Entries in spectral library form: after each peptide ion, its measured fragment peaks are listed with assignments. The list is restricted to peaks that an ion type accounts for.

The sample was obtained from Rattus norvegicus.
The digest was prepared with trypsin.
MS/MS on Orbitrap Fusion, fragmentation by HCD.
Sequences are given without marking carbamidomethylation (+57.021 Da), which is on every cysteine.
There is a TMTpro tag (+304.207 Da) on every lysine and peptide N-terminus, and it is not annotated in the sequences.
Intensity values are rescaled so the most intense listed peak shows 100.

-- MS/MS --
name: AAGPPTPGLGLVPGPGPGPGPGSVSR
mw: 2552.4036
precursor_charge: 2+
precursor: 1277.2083
# | Peak m/z | RA | ion
1 | 1218.620 | 100 | y14
2 | 504.310 | 66 | b3
3 | 376.251 | 60 | b1
4 | 447.288 | 52 | b2
5 | 799.462 | 29 | b6
6 | 348.256 | 27 | a1
7 | 1754.954 | 17 | y20
8 | 1025.556 | 14 | y23^2+
9 | 1335.793 | 14 | b12
10 | 305.214 | 13 | cleaved tag
11 | 1064.547 | 12 | y12
12 | 910.472 | 12 | y10
13 | 1236.727 | 11 | b11
14 | 1201.595 | 11 | y14-17
15 | 771.467 | 10 | a6
16 | 419.294 | 10 | a2
17 | 1487.795 | 9 | y17
18 | 756.400 | 9 | y8
19 | 1317.691 | 8 | y15
20 | 601.362 | 8 | b4
21 | 602.326 | 7 | y6
22 | 1123.640 | 7 | b10
23 | 1121.569 | 6 | y13
24 | 175.119 | 6 | y1
25 | 537.339 | 5 | int PGLGLV
26 | 296.160 | 5 | int PPT
27 | 438.271 | 5 | int PGLGL
28 | 659.348 | 5 | y7
29 | 1066.618 | 5 | b9
30 | 893.446 | 5 | y10-17
31 | 1038.624 | 4 | a9
32 | 262.151 | 4 | y2
33 | 309.156 | 4 | int PGPG
34 | 1200.609 | 4 | y14-18
35 | 739.372 | 4 | y8-17
36 | 325.187 | 4 | int PGLG
37 | 268.165 | 3 | int PGL
38 | 1208.729 | 3 | a11
39 | 967.493 | 3 | y11
40 | 1953.058 | 3 | y22
41 | 1047.518 | 3 | y12-17
42 | 1307.795 | 3 | a12
43 | 155.081 | 3 | int GP
44 | 563.318 | 3 | int PPTPGL
45 | 953.537 | 3 | b8
46 | 476.315 | 2 | a3
47 | 252.134 | 2 | int GPP
48 | 1657.903 | 2 | y19
49 | 1016.551 | 2 | y23-18^2+
50 | 1600.879 | 2 | y18
51 | 781.450 | 2 | b6-18
52 | 448.251 | 2 | y4
53 | 609.815 | 2 | y14^2+
54 | 1268.702 | 2 | precursor-17^2+
55 | 278.150 | 2 | int PPT-18
56 | 813.420 | 2 | y9
57 | 505.275 | 2 | y5
Confidence: 99%